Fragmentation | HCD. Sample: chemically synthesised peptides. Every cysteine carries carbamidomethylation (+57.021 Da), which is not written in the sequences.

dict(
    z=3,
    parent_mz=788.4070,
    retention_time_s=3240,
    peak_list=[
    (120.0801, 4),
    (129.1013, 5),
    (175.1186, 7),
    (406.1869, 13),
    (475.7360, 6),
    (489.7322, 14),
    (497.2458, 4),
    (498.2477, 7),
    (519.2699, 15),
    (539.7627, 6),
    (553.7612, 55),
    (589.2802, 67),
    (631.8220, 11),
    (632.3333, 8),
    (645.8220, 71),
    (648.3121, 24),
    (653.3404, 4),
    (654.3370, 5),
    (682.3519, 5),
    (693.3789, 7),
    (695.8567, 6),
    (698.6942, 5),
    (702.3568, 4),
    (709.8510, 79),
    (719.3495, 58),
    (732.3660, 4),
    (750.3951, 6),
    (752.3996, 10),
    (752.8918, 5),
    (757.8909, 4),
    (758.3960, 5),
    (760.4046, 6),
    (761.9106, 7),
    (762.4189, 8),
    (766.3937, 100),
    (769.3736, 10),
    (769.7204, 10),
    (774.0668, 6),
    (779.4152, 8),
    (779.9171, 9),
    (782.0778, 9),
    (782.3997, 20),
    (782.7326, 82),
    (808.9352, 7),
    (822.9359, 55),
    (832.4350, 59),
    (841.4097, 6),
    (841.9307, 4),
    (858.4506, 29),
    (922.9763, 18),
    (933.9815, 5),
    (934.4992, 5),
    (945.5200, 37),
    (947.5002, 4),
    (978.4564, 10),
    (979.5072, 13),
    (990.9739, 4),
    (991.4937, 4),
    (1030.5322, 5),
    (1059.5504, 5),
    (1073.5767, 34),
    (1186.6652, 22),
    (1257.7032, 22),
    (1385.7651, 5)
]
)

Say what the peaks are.
766.3937 is b14++, 782.7326 is precursor-NH3+++, 709.8510 is b13++, 645.8220 is b12++, 589.2802 is b11++, 832.4350 is y7, 719.3495 is y6, 822.9359 is b15++, 553.7612 is b10++, 945.5200 is y8, 1073.5767 is y9, 858.4506 is b16++, 648.3121 is y5, 1257.7032 is y11, 1186.6652 is y10, 782.3997 is precursor-H2O+++, 922.9763 is b17++, 519.2699 is y4, 489.7322 is b9++, 406.1869 is y3, 978.4564 is b9, 762.4189 is y13++ isotope, 761.9106 is y13++, 693.3789 is y12++, 175.1186 is y1, 1385.7651 is y12, 933.9815 is y16++, 497.2458 is b5, 991.4937 is y17++, 841.9307 is y14++

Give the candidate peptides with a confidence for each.
- PGARDALCHQALQLLAELCAR - high, 99%

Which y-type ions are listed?
y1, y3, y4, y5, y6, y7, y8, y9, y10, y11, y12, y13, y14, y16 and y17.

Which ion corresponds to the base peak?
m/z 766.3937 = b14++; the first 14 residues (PGARDALCHQALQL), charge 2+.

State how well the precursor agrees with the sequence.
The m/z calculates to 788.4072, so the error is -0.3 ppm.